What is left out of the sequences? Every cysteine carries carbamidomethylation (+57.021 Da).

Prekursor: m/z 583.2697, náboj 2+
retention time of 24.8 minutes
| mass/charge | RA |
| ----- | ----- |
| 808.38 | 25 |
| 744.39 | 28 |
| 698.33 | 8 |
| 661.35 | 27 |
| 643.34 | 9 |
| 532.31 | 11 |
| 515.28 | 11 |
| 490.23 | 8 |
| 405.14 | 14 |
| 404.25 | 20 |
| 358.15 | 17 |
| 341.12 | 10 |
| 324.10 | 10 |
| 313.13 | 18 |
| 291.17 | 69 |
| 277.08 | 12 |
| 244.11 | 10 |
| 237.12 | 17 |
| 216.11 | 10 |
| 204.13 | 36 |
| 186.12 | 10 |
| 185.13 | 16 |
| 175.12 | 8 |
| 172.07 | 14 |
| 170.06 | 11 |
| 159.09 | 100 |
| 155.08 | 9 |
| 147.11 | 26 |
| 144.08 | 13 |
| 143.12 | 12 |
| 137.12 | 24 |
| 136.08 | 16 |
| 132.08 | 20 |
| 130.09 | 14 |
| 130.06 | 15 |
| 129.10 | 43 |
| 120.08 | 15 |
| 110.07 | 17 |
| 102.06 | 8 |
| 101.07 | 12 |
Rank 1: NGWM(+15.99)EQISGK (prob. 99%)
Mass error: +1.3 ppm
Backbone bonds with an ion: 8 of 9
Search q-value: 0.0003
Source protein: Heterochromatin protein 1-binding protein 3 (HP1BP3, Q5SSJ5)
Protein positions: 394-403
Organism: Homo sapiens
Precursor neutral mass: 1164.525 Da
Labelled peaks: imm(Q) (101.07), imm(E) (102.06), y1-H2O (129.10), y1-NH3 (130.09), a2 (144.08), y1 (147.11), imm(W) (159.09), b2 (172.07), y2-H2O (186.12), y2 (204.13), internal GW-CO (216.11), internal GW (244.11), internal M(+15.99)E (277.08), y3 (291.17), b3-NH3 (341.12), b3 (358.15), y4 (404.25), internal M(+15.99)EQ (405.14), y5-NH3 (515.28), y5 (532.31), y6-H2O (643.34), y6 (661.35), y7-CH4SO (744.39), y7 (808.38)

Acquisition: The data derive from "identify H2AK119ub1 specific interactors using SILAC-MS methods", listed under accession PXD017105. The biological material was derived from Homo sapiens. Sample details: strain: HEK293T; material: nuclear extract pull-down; extract: mononucleosome pull-down, in-gel digest; bait: H2AK119ub1 mononucleosome and unmodified H2A mononucleosome mixed. Cleavage enzyme: trypsin. The fragmentation method was HCD, and the measurements were made on Q Exactive.